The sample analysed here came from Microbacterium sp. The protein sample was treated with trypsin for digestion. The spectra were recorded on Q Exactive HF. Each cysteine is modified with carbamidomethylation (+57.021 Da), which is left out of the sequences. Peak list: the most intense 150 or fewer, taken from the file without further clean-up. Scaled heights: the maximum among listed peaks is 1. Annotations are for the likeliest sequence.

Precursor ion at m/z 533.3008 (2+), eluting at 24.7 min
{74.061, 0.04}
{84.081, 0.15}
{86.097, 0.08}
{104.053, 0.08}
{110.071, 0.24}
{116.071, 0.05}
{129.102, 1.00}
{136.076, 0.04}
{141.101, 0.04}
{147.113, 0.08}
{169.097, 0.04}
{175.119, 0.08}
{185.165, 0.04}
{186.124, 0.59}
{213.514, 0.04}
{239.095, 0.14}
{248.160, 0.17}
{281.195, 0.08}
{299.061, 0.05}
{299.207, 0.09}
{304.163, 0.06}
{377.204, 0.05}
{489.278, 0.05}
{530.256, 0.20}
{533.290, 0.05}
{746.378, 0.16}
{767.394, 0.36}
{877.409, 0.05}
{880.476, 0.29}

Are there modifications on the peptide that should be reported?
No, none.

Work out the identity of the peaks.
mz,ion
147.113,y1
248.160,y2
377.204,y3
767.394,y7
880.476,y8
186.124,b2
299.207,b3
129.102,y1-H2O
169.097,b2-NH3
281.195,b3-H2O
74.061,imm(T)
84.081,imm(K-NH3)
86.097,imm(L/I)
136.076,imm(Y)

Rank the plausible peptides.
1. GKIGAYVETK	0.99